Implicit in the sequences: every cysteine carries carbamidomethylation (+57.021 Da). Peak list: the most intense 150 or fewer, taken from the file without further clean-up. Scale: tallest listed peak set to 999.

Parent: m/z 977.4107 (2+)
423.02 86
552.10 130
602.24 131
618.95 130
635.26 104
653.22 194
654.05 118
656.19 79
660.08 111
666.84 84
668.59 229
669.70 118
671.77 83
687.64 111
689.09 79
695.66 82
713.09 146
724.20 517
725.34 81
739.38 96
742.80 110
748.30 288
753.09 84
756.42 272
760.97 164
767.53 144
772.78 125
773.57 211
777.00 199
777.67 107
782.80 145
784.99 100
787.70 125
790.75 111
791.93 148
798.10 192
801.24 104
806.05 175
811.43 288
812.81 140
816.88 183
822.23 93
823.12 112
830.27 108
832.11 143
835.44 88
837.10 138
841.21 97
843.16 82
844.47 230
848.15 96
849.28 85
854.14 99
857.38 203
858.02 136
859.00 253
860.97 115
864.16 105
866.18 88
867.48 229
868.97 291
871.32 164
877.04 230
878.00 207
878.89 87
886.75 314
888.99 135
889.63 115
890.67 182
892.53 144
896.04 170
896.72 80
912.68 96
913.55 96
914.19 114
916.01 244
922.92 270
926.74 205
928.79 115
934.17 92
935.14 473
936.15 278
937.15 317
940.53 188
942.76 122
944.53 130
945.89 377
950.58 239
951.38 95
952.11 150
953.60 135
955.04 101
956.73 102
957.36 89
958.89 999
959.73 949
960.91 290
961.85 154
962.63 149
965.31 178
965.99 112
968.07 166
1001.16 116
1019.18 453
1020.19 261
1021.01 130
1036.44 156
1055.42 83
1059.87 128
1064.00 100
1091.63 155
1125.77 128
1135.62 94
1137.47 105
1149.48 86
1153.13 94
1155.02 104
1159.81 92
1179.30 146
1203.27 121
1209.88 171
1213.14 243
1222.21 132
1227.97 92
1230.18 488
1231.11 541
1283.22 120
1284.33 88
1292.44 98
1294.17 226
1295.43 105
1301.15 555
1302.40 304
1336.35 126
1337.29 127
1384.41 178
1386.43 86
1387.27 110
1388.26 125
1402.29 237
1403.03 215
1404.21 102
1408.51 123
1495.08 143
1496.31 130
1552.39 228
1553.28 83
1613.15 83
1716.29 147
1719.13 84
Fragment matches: b5 552.10, b6 653.22, y6 660.08, b7 724.20, b7 13C 725.34, b9 935.14, b9 13C 936.15, prec-H2O++ 968.07, y9 1019.18, y9 13C 1020.19, b11 1179.30, y11 1230.18, y12 1301.15, y13 1402.29, b13 1408.51, b15 1552.39, b15 13C 1553.28
Candidate peptides:
1) EPEPVTAPNPM(+15.99)DNSGYGY: probable
Chemical formula: C84H120N20O32S
Precursor mass error: -1.5 ppm
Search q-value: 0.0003
Source protein: Uncharacterized protein (KP509_21G040000, A0A8T2SCQ5)
Taxon: Ceratopteris richardii
Stretches of unproven order: E1-V5, P8-N9, P10-M11, S14-G15, Y16-Y18

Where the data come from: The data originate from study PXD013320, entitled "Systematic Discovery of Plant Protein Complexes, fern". The sample analysed here came from Ceratopteris richardii. The sample: run type: fraction series; material: frond extract; extract: native extract, size exclusion chromatography. Proteins were subjected to digestion with trypsin. Spectra were acquired on Orbitrap Fusion. Fragments were measured at unit resolution, so match them within 0.5 m/z.